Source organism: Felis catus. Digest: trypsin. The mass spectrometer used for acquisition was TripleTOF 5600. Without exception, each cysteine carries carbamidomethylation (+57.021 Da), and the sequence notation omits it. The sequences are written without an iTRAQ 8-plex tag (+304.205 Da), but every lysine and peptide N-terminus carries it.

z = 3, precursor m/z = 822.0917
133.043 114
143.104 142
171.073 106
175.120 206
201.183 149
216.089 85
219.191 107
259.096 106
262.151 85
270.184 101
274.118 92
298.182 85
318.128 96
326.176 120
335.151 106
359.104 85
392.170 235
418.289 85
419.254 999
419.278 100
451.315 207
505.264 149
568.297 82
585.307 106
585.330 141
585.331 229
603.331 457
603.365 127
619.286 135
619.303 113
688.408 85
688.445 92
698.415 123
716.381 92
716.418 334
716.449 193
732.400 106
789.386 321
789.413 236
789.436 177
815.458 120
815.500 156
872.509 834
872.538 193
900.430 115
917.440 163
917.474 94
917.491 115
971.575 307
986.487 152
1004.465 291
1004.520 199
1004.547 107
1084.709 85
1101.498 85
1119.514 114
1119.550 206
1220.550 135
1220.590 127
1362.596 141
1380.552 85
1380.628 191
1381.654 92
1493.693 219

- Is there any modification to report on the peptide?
  No, none to report.

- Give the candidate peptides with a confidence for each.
  - NPSIVGVLCTDSQGLNLGCR [secure, 99%]

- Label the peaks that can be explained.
  m/z 419.254: b1
m/z 872.509: b6
m/z 603.331: b3
m/z 716.418: b4
m/z 971.575: b7
m/z 789.413: y7
m/z 392.170: y3
m/z 1493.693: y13
m/z 175.120: y1
m/z 815.500: b5
m/z 986.487: y9-18
m/z 505.264: y4
m/z 1362.596: y12-18
m/z 585.330: b3-18
m/z 1220.550: y11
m/z 698.415: b4-18
m/z 900.430: y8-17
m/z 133.043: Imm-C(cam)
m/z 1119.514: y10
m/z 619.303: y5
m/z 335.151: y2
m/z 318.128: y2-17
m/z 917.474: y8
m/z 1101.498: y10-18

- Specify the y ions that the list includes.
  y1, y2, y3, y4, y5, y7, y8, y10, y11 and y13.

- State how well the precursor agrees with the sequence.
  Calculated m/z 822.0912 implies an error of +0.6 ppm.

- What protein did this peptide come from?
  Ragulator complex protein LAMTOR5 (LAMTOR5, A0ABI7Y8D0), residues 15 to 34.

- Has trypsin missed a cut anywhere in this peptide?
  No missed sites.